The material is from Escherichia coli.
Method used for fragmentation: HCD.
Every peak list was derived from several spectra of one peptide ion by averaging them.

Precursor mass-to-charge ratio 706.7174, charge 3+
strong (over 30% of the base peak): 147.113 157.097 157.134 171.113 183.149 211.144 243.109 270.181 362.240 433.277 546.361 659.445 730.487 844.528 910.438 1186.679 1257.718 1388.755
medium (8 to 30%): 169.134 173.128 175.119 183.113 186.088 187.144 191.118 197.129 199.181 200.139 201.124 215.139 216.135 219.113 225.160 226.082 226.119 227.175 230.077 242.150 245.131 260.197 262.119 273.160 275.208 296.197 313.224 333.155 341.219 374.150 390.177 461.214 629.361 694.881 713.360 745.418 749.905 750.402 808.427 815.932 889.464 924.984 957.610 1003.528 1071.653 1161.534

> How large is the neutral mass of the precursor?
2117.130 Da, the result of (m/z minus 1.00728) times 3.

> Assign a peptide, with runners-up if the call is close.
LGVAFNQMADNINALIASKK
Confidence: very high

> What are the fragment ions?
y1 147.113; y2 275.208; y3 362.240; y4 433.277; y5 546.361; y6 659.445; y7 730.487; y8 844.528; y9 957.610; y10 1071.653; y11 1186.679; y12 1257.718; y12 2+ 629.361; y13 1388.755; y13 2+ 694.881; y15 2+ 815.932; y16 2+ 889.464; y17 2+ 924.984; b2 171.113; b3 270.181; b4 341.219; b11 1161.534; y14-H2O 2+ 749.905; y14-NH3 2+ 750.402; b7-NH3 713.360; a4 313.224; int. GV 157.097; int. NA 186.088; int. AF-CO 191.118; int. LI-CO 199.181; int. SK 216.135; int. AF 219.113; int. LI 227.175; int. DN 230.077; int. NQ 243.109; int. FN 262.119; int. AFN 333.155; int. NQM 374.150; int. FNQ 390.177; int. AFNQ 461.214

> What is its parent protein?
Sensor protein RstB (rstB, P18392), residues 194 to 213.

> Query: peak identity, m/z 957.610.
The signal at m/z 957.610 is annotated y9: the last 9 residues (INALIASKK), charge 1+.